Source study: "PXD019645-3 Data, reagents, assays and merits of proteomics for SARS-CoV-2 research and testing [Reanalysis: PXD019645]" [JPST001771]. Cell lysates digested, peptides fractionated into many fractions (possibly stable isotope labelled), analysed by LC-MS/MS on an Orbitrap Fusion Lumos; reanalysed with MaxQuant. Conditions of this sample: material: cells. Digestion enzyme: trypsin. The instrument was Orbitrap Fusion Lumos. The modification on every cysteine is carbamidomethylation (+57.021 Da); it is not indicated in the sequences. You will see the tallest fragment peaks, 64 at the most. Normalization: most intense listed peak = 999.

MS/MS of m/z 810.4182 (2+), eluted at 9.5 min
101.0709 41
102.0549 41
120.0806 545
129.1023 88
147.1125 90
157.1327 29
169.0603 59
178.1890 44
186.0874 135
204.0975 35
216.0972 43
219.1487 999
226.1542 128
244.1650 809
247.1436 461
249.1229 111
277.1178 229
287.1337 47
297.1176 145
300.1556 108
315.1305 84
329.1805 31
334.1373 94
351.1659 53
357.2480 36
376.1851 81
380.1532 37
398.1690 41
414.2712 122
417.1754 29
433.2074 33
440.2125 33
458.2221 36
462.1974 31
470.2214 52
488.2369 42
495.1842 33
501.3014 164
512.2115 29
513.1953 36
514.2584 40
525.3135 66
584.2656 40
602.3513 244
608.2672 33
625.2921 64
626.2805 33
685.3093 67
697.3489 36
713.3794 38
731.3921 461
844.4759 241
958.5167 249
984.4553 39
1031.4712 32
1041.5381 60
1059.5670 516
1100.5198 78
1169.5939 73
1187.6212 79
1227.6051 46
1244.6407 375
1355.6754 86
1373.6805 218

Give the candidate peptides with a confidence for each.
1. VFEGQTNIETSGLPK | confident, 99%

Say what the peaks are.
101.0709 Imm-Q | 102.0549 Imm-E | 120.0806 Imm-F | 129.1023 y1-H2O | 147.1125 y1 | 186.0874 internal-GQ | 216.0972 internal-TN | 219.1487 a2 | 226.1542 y2-H2O | 244.1650 y2 | 247.1436 b2 | 249.1229 internal-FE-CO | 277.1178 internal-FE | 287.1337 internal-GQT | 297.1176 internal-EGQ-H2O | 315.1305 internal-EGQ | 329.1805 internal-TNI | 334.1373 internal-FEG | 357.2480 y3 | 376.1851 b3 | 414.2712 y4 | 433.2074 b4 | 458.2221 internal-TNIE | 462.1974 internal-FEGQ | 501.3014 y5 | 602.3513 y6 | 713.3794 y7-H2O | 731.3921 y7 | 844.4759 y8 | 958.5167 y9 | 1059.5670 y10 | 1187.6212 y11 | 1244.6407 y12 | 1355.6754 y13-H2O | 1373.6805 y13

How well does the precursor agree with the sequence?
A theoretical m/z of 810.4174 puts the error at +1.0 ppm.